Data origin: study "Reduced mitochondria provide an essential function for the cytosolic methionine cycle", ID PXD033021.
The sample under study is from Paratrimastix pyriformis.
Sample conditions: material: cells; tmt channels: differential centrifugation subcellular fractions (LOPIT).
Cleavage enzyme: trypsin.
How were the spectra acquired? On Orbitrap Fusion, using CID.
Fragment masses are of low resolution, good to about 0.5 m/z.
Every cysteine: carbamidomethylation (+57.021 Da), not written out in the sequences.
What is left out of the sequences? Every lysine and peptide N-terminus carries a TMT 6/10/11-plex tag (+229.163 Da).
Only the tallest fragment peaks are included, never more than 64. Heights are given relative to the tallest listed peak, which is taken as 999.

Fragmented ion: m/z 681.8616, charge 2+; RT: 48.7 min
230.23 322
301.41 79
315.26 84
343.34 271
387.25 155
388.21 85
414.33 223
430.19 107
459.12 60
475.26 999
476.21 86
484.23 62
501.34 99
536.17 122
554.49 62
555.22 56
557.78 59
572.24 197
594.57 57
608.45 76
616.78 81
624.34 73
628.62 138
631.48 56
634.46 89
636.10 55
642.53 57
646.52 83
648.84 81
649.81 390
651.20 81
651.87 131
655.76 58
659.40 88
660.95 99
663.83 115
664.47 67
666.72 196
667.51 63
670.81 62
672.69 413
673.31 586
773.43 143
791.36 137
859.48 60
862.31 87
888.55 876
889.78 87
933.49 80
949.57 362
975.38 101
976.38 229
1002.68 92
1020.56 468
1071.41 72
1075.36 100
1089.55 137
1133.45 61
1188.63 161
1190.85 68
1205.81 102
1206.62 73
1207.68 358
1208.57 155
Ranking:
1) LASASNDNSVR - 0.99
Modifications: only the fixed ones
Formula: C52[13C]4H96N17[15N]O21
Calculated monoisotopic mass: 1361.7102 Da
Bond coverage: 10 of 10
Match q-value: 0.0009
Species: Paratrimastix pyriformis
Observed mass: 1361.709 Da
Specificity: one end was not made by the enzyme
Residues the ladder does not order: none
Assignments:
mz,ion
475.26,y4
791.36,y7
862.31,y8
949.57,y9
1020.56,y10
343.34,b1
414.33,b2
501.34,b3
659.40,b5
773.43,b6
888.55,b7
1002.68,b8
1089.55,b9
1188.63,b10
554.49,b4-H2O
1071.41,b9-H2O
315.26,a1
631.48,a5
572.24,b4 or y5-H2O
673.31,precursor-H2O++
476.21,y4 13C